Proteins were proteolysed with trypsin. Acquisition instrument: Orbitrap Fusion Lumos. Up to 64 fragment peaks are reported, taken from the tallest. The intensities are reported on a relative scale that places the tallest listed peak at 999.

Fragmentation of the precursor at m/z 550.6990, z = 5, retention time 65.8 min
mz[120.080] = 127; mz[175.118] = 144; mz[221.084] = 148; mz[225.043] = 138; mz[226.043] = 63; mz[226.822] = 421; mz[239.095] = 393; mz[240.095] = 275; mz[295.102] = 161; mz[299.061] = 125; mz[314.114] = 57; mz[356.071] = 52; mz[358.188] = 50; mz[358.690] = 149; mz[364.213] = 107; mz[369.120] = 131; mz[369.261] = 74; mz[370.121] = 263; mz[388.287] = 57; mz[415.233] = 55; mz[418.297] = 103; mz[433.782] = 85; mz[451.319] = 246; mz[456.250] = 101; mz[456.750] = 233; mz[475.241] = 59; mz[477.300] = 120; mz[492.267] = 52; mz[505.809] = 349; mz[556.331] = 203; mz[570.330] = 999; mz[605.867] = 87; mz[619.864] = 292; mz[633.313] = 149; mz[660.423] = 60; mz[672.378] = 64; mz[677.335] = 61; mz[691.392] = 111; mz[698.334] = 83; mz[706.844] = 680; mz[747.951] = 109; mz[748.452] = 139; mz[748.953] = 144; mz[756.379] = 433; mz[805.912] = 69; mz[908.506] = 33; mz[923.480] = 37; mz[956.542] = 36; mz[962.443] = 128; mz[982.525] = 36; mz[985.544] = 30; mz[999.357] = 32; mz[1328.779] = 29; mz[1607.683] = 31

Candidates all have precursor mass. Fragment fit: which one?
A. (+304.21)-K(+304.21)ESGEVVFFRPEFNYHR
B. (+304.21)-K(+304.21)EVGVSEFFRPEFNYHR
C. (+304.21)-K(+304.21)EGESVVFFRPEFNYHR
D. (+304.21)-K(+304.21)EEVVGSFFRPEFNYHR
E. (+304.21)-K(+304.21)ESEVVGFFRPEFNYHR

The answer is A. Matches among the b and y ions: 13 for A, 7 for B, 11 for C, 7 for D and 8 for E.

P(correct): 99%
What each peak is:
y1+ +R 175.118
y3+ +YH 475.241
y7+ 962.443
y9++ +FR 633.313
y10++ +F 706.844
y11++ +V 756.379
y12++ +V 805.912
b1++ +(+304.21)-K(+304.21) 369.261
b2++ +E 433.782
b3++ +S 477.300
b4++ +G 505.809
b5++ +E 570.330
b6++ +V 619.864
y10-NH3++ 698.334
F immonium 120.080